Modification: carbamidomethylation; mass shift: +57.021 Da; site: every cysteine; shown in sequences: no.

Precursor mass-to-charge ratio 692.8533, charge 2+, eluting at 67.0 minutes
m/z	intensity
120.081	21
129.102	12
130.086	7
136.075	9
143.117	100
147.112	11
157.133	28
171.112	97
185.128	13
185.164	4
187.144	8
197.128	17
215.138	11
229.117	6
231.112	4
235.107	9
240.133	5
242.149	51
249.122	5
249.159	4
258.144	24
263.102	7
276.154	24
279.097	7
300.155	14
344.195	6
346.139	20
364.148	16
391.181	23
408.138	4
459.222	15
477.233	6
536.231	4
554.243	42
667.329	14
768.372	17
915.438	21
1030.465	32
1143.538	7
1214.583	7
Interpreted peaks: y1 +K (147.112), y2 +E (276.154), y3 +D (391.181), y4 +Y (554.243), y5 +I (667.329), y6 +T (768.372), y7 +F (915.438), y8 +D (1030.465), y9 +L (1143.538), y10 +A (1214.583), b2 +GL (171.112), b3 +A (242.149), y1-H2O (129.102), y1-NH3 (130.086), y2-H2O (258.144), y4-H2O (536.231), a2 (143.117), internal LA-CO (157.133), internal LA (185.128), internal TI-CO (187.144), internal TI-H2O (197.128), internal TI (215.138), internal LD (229.117), internal FT-H2O (231.112), internal DF-CO (235.107), internal FT (249.122), internal DF (263.102), internal YD (279.097), internal ALD (300.155), internal DFT-H2O (346.139), internal DFT (364.148), internal YDE (408.138), internal LDFT (477.233), immonium F (120.081), immonium Y (136.075)
Peptide call: GLALDFTIYDEK
Certainty: near certain
PTMs: none
Molecular formula: C64H97N13O21
Explained intensity: 95%
Backbone bonds with an ion: 10 of 11
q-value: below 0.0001
Source protein: DNA-directed RNA polymerase subunit beta (rpoB, A0AA87NM94)
Residues: 1133-1144
Measured neutral mass: 1383.692 Da

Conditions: Experimental condition: material: cell pellet. Proteins were subjected to digestion with trypsin. These spectra were measured on Q Exactive.